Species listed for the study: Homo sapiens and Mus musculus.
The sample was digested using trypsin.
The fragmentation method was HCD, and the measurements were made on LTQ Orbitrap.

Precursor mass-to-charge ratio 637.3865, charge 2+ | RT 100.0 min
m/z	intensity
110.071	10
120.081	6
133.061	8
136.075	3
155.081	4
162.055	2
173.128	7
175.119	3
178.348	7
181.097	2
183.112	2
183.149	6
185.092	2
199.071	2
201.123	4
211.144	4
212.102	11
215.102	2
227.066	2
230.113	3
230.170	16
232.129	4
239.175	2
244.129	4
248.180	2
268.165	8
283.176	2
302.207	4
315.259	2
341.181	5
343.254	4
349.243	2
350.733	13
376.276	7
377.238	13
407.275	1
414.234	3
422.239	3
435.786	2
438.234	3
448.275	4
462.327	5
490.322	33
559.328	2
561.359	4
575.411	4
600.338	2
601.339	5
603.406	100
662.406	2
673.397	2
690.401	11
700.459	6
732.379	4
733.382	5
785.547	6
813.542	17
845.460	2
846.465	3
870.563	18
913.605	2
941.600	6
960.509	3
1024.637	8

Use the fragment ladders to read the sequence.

Precursor: m/z 637.3865; charge: 2+; neutral mass: 1272.758 Da.

Start at 1.007 (a proton) and follow the b series from the N-terminus:
b1 377.238: +376.231 = F with the terminal +229.16
b2 490.322: +113.084 = L/I
b3 603.406: +113.084 = L/I
b4 700.459: +97.053 = P
b5 813.542: +113.083 = L/I
b6 870.563: +57.021 = G
b7 941.600: +71.037 = A
From the last b ion to the whole peptide (MH+ - H2O): 314.16 = a gap, perhaps Q + W

Reading, N- to C-terminus: (tmt)-FLLPLGA[314.16] (unresolved stretches are given as masses). I and L are not distinguished.

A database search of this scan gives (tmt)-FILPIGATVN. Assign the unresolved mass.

314.16 = TVN (calculated 314.159)
Total: 1272.764 Da calculated, 1272.758 Da from the precursor.

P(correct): 99%
What each peak is:
120.081,imm F
133.061,y1
173.128,int. TV-CO
183.112,int. TV-H2O
183.149,int. LP-CO
201.123,int. TV
211.144,int. LP
212.102,int. GAT-H2O
215.102,y2-NH3
230.113,int. GAT
230.170,whole tag
232.129,y2
268.165,int. PIG
349.243,a1
377.238,b1
462.327,a2
490.322,b2
575.411,a3
603.406,b3
700.459,b4
785.547,a5
813.542,b5
870.563,b6
913.605,a7
941.600,b7
1024.637,b8-H2O